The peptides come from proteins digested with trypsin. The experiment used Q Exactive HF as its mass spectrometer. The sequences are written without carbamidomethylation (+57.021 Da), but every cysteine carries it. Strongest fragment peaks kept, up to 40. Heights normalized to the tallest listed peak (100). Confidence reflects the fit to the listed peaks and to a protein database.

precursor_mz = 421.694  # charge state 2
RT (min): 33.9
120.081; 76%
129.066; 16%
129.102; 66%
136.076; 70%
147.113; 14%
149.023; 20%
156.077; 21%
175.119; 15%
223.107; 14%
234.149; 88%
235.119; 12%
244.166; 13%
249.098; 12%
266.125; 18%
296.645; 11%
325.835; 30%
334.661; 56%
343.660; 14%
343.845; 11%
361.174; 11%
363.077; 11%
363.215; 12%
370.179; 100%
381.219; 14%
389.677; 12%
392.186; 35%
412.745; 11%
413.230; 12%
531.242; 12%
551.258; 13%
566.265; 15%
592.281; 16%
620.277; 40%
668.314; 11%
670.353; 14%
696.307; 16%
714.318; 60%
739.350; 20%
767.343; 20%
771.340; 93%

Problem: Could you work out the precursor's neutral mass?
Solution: Neutral mass = 2 × (m/z − 1.00728) = 841.373 Da.

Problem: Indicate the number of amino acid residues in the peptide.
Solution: Length: 8 residues.

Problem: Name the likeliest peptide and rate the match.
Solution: AGYRDGFG
Confidence in the match: almost certain

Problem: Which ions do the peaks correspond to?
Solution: 771.340 = y7, 120.081 = F immonium, 136.076 = Y immonium, 714.318 = y6, 620.277 = b6, 767.343 = b7, 739.350 = a7, 592.281 = a6, 696.307 = y6-H2O, 129.066 = b2, 223.107 = y2, 551.258 = y5

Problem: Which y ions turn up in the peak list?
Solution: y2, y5, y6 and y7.

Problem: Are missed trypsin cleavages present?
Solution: 1, namely after R4.